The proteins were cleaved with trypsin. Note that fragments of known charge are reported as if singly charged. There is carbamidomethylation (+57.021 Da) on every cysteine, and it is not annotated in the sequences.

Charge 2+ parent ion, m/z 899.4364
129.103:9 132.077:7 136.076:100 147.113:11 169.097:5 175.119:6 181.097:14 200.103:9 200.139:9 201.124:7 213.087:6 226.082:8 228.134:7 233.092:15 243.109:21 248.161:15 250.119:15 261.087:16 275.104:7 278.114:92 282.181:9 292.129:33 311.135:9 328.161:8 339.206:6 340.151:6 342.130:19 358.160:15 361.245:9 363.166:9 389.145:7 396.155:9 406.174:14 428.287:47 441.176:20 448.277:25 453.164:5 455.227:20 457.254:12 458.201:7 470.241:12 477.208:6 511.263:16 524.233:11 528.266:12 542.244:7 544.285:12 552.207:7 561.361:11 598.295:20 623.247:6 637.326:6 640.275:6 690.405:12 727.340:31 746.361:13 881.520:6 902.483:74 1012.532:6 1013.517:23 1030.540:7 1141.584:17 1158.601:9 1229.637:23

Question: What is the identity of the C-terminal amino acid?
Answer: Lysine, K.

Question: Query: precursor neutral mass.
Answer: 1796.858 Da = 2 × (m/z − 1.00728).

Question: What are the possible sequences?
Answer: YNYQAQQPDELSLTK
Confidence in the match: 99%

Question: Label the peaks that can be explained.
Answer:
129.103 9 y1-18
132.077 7 ?
136.076 100 imm. Y
147.113 11 y1
169.097 5 ?
175.119 6 ?
181.097 14 ?
200.103 9 QA internal
200.139 9 ?
201.124 7 LS internal
213.087 6 PD internal
226.082 8 ?
228.134 7 ?
233.092 15 ?
243.109 21 ?
248.161 15 y2
250.119 15 a2
261.087 16 b2-17
275.104 7 ?
278.114 92 b2
282.181 9 ?
292.129 33 YQ internal
311.135 9 ?
328.161 8 QAQ internal
339.206 6 ?
340.151 6 DEL-18 internal
342.130 19 PDE internal
358.160 15 DEL internal
361.245 9 y3
363.166 9 YQA internal
389.145 7 ?
396.155 9 ?
406.174 14 NYQ internal
428.287 47 ?
441.176 20 b3
448.277 25 y4
453.164 5 ?
455.227 20 ?
457.254 12 ?
458.201 7 ?
470.241 12 ?
477.208 6 NYQA internal
511.263 16 ?
524.233 11 ?
528.266 12 ?
542.244 7 PDELS internal
544.285 12 ?
552.207 7 b4-17
561.361 11 y5
598.295 20 ?
623.247 6 b5-17
637.326 6 ?
640.275 6 b5
690.405 12 y6
727.340 31 ?
746.361 13 ?
881.520 6 ?
902.483 74 y8
1012.532 6 y9-18
1013.517 23 y9-17
1030.540 7 y9
1141.584 17 y10-17
1158.601 9 y10
1229.637 23 y11